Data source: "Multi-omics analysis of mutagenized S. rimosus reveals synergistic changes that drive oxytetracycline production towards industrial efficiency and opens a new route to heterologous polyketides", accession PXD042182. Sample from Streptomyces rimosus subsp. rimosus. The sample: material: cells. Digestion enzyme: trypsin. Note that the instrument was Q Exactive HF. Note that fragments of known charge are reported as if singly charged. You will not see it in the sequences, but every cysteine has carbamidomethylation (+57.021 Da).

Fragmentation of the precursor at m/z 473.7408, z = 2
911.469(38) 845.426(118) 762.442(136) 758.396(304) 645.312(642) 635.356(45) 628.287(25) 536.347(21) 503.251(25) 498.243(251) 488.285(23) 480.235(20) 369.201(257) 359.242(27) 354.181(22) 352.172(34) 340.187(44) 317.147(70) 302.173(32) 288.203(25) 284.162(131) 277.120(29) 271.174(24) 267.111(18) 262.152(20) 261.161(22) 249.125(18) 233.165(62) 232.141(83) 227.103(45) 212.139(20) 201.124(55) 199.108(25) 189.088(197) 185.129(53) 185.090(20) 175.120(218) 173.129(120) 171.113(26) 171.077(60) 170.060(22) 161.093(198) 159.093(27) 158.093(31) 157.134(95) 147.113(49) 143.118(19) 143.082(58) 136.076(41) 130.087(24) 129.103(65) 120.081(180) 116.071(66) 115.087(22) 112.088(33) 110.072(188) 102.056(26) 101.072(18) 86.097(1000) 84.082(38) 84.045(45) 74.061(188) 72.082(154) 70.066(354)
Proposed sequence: TSLFEHGR (high)
PTMs: none; Chemical formula: C41H63N13O13; Precursor mass error: +0.2 ppm; Explained intensity: 72%; Backbone bonds with an ion: 7 of 7; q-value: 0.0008
Interpreted peaks: a1 = 74.06, imm. E-H2O = 84.05, imm. L/I = 86.10, imm. E = 102.06, imm. H = 110.07, imm. R-NH3 = 112.09, imm. F = 120.08, y1-NH3 = 158.09, a2 = 161.09, b2-H2O = 171.08, internal SL-CO = 173.13, y1 = 175.12, b2 = 189.09, internal SL = 201.12, y2 = 232.14, internal LF-CO = 233.17, internal FE-CO = 249.13, internal LF = 261.16, internal EH = 267.11, internal FE = 277.12, b3-H2O = 284.16, b3 = 302.17, y3-NH3 = 352.17, y3 = 369.20, y4-H2O = 480.24, y4 = 498.24, y5-NH3 = 628.29, y5 = 645.31, y6 = 758.40, y7 = 845.43